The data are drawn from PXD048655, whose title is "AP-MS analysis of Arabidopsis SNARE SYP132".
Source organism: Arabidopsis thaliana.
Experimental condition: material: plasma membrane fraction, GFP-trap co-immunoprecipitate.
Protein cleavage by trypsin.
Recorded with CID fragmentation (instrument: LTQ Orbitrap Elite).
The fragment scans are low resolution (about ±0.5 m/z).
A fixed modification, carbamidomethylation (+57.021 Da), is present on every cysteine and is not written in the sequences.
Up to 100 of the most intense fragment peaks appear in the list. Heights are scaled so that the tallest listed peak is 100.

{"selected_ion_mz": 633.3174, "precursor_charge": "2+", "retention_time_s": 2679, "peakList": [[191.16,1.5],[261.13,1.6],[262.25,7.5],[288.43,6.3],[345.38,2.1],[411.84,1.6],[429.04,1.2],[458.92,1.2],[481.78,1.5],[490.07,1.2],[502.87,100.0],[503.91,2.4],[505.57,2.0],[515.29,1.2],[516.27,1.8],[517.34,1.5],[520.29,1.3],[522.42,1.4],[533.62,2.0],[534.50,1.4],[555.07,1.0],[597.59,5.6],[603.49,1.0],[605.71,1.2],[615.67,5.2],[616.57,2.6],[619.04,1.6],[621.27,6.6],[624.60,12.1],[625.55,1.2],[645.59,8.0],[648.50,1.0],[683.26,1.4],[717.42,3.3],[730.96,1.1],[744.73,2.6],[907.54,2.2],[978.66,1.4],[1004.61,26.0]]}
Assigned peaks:
b2 262.25
y2 288.43
y8++ 502.87
b5 621.27
p-H2O++ 624.60
y5 645.59
y6 744.73
y7 907.54
y8 1004.61
Proposed peptide: AW(+3.99)PYVQNDLR
How sure: 0.90
Mods: oxidation to kynurenine on W2; Molecular formula: C57H84N16O17; Error: +0.2 ppm; Matched intensity: 76%; Cleavages seen: 5 of 9; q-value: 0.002; Observed mass: 1264.620 Da; Order taken from the database: A1-W2, Q6-D8, L9-R10